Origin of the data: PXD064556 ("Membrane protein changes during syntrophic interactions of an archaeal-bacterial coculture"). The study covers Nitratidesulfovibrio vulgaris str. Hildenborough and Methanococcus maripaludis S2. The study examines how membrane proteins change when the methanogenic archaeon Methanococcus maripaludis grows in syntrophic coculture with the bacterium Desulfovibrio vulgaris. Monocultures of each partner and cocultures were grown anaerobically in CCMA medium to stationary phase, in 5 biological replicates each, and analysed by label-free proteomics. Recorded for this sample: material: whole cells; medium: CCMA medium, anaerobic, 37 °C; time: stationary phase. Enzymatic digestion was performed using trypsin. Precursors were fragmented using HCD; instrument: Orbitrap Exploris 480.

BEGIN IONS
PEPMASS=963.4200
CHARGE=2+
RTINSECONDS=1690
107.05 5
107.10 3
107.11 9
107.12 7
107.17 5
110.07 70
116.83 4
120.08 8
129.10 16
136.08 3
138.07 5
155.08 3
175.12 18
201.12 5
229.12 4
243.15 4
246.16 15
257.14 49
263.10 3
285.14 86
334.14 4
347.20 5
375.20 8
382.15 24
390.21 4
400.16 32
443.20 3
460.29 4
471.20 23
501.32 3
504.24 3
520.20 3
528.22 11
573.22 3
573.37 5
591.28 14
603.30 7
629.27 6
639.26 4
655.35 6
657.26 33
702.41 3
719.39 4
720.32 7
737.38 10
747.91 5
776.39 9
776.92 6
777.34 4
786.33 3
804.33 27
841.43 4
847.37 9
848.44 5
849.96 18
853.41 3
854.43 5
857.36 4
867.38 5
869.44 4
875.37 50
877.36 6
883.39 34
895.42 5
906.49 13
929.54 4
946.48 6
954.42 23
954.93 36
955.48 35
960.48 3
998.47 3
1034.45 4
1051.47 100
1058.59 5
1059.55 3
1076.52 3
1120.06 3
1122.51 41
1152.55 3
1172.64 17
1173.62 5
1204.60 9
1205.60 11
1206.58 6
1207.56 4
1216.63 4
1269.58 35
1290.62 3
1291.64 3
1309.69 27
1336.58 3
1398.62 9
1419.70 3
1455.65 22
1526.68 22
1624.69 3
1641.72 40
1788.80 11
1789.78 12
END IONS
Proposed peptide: HFDAGEFAPSFESEEAR
Est. probability: 99%
Mods: none
Formula: C85H116N22O30
Intensity explained: 63%
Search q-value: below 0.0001
Residues whose order the peaks leave open: H1-F2
Marked peaks: 175.12 = y1 | 246.16 = y2 | 375.20 = y3 | 504.24 = y4 | 591.28 = y5 | 720.32 = y6 | 867.38 = y7 | 954.42 = y8 | 1051.47 = y9 | 1122.51 = y10 | 1269.58 = y11 | 1398.62 = y12 | 1455.65 = y13 | 1526.68 = y14 | 1641.72 = y15 | 285.14 = b2 | 400.16 = b3 | 471.20 = b4 | 528.22 = b5 | 657.26 = b6 | 804.33 = b7 | 875.37 = b8 | 1034.45 = y9-NH3 | 1624.69 = y15-NH3 | 382.15 = b3-H2O | 639.26 = b6-H2O | 786.33 = b7-H2O | 857.36 = b8-H2O | 257.14 = a2 | 443.20 = a4 | 629.27 = a6 | 263.10 = internal FD | 334.14 = internal FDA | 110.07 = imm H | 120.08 = imm F